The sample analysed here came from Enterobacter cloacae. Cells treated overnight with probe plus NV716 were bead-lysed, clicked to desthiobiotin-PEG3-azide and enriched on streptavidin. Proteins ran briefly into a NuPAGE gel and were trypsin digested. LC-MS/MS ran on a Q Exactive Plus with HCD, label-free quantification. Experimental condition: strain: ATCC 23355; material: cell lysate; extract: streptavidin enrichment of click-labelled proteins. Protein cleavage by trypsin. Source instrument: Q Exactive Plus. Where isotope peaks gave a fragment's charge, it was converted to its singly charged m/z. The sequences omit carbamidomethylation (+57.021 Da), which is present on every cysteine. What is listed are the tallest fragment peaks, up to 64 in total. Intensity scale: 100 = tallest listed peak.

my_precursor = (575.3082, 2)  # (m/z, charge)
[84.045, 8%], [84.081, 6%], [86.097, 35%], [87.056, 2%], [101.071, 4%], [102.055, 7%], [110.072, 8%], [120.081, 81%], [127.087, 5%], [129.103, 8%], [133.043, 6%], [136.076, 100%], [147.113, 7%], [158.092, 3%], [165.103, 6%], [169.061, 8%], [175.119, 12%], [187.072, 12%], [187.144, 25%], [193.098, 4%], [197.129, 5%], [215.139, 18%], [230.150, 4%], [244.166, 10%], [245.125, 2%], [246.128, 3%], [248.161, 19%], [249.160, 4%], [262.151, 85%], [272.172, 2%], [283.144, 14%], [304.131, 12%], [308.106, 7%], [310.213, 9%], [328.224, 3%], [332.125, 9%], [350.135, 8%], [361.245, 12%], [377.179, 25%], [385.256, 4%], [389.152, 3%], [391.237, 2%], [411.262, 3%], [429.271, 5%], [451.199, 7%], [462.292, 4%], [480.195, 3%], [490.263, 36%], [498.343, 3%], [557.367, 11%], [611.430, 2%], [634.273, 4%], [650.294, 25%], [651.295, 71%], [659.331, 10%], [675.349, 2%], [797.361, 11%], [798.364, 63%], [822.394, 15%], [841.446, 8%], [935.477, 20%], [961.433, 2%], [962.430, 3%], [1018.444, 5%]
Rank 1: TILYCLNPR
Conf.: 0.98
Also possible: n/a
Modified residues: only the fixed ones
Elemental formula: C51H84N14O14S
Explained intensity: 29%
Cleavages seen: 5 of 8
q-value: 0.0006
Neutral mass: 1148.602 Da
Order not shown by the fragments: T1-I2, C5-N7
Annotation: 175.119 y1, 272.172 y2, 659.331 y5, 822.394 y6, 935.477 y7, 215.139 b2, 328.224 b3, 158.092 y1-NH3, 197.129 b2-H2O, 310.213 b3-H2O, 187.144 a2, 86.097 imm(L/I), 87.056 imm(N), 133.043 imm(C(cam)), 136.076 imm(Y)